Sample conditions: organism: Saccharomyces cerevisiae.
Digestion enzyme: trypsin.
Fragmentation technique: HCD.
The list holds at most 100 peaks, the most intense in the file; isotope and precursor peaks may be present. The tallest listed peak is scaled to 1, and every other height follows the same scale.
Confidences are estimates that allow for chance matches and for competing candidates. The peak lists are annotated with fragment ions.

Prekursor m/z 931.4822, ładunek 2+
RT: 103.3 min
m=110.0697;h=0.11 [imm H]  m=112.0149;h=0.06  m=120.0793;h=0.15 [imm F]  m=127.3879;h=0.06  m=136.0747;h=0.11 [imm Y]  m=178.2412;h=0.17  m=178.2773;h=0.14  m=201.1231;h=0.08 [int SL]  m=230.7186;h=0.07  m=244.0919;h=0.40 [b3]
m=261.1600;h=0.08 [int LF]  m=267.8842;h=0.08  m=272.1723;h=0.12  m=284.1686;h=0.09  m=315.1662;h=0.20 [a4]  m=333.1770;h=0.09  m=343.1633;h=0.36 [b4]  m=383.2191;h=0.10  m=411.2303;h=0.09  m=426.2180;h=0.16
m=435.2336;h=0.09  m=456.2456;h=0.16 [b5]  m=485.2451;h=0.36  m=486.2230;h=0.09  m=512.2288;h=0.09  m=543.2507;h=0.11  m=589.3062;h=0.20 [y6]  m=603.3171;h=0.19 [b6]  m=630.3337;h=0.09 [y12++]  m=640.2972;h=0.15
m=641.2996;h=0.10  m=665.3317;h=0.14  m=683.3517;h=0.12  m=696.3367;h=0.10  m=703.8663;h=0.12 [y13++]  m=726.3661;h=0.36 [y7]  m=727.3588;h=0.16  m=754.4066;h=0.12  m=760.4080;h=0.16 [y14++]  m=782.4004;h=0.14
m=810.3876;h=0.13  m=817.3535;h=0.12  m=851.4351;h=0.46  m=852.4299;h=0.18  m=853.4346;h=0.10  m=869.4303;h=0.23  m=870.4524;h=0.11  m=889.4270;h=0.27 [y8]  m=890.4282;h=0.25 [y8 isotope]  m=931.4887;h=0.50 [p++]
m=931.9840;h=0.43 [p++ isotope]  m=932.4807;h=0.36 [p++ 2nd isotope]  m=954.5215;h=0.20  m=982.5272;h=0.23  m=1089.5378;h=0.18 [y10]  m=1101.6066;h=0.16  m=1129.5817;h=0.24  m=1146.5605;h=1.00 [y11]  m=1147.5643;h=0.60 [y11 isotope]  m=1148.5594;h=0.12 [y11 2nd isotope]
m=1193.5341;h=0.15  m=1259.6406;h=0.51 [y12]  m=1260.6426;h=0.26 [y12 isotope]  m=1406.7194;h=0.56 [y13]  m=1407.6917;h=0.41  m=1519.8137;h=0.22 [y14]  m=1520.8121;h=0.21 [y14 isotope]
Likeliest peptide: GDAVLFLGSLYHAASANR
Probability correct: 0.99
Mods: none; Molecular formula: C83H128N24O25; Precursor error: +0.9 ppm; Intensity explained: 59%; Backbone bonds with an ion: 9 of 17; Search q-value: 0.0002; Neutral mass: 1860.950 Da; Order taken from the database: G1-A3, S9-L10, A13-R18